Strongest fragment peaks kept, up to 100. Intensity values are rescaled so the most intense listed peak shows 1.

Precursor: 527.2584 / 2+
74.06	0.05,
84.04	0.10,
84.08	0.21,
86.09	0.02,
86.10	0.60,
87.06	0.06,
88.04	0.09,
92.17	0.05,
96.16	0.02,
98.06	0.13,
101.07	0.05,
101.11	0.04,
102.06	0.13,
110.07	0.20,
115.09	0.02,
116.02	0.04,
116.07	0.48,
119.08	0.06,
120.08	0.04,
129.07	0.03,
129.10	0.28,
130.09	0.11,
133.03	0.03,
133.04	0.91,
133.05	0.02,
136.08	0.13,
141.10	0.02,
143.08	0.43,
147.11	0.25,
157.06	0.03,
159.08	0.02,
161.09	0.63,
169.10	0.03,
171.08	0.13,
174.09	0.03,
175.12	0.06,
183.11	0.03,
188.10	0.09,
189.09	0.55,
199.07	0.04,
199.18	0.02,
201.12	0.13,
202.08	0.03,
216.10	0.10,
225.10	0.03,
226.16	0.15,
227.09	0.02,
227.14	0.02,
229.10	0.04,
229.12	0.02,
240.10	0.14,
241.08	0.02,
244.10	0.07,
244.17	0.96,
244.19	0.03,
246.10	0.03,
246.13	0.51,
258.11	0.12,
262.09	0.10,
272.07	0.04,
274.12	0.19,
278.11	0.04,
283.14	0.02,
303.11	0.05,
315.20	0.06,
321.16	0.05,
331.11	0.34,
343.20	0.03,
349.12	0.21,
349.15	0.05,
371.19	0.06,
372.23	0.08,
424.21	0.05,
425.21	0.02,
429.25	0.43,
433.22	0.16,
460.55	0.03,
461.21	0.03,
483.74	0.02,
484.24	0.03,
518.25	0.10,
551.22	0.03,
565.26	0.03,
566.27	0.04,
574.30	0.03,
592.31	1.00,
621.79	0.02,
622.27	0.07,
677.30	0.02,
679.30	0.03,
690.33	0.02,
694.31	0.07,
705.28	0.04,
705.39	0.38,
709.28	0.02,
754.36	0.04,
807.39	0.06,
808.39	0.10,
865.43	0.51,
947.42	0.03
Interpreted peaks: 147.11 = y1; 244.17 = y2; 315.20 = y3; 429.25 = y5; 592.31 = y6; 705.39 = y7; 865.43 = y8; 433.22 = y8^2+; 483.74 = y9^2+; 189.09 = b2; 349.12 = b3; 129.10 = y1-H2O; 130.09 = y1-NH3; 226.16 = y2-H2O; 227.14 = y2-NH3; 171.08 = b2-H2O; 331.11 = b3-H2O; 161.09 = a2; 518.25 = p-H2O^2+; 101.07 = int. GA-CO; 129.07 = int. GA; 141.10 = int. AP-CO; 169.10 = int. AP; 246.13 = int. C(+57.02)I-CO; 262.09 = int. TC(+57.02); 274.12 = int. C(+57.02)I; 278.11 = int. YGG; 349.15 = int. YGGA; 74.06 = imm(T); 84.08 = imm(K-NH3); 86.10 = imm(L/I); 101.11 = imm(K); 133.04 = imm(C(cam)); 136.08 = imm(Y)
Putative peptide: STC(+57.02)IYGGAPK [99%]
Precursor error: +5.8 ppm
Backbone bonds with an ion: 8 of 9
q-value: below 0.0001
Precursor neutral mass: 1052.502 Da
Order not shown by the fragments: none

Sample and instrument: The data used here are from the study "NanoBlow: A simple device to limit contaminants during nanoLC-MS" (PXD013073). Organism of origin: Mus musculus. Sample conditions: material: brain tryptic digest; dose: 100 ng peptide injected. Digestion protease: trypsin. Instrument used: Q Exactive. Fragmentation used: HCD.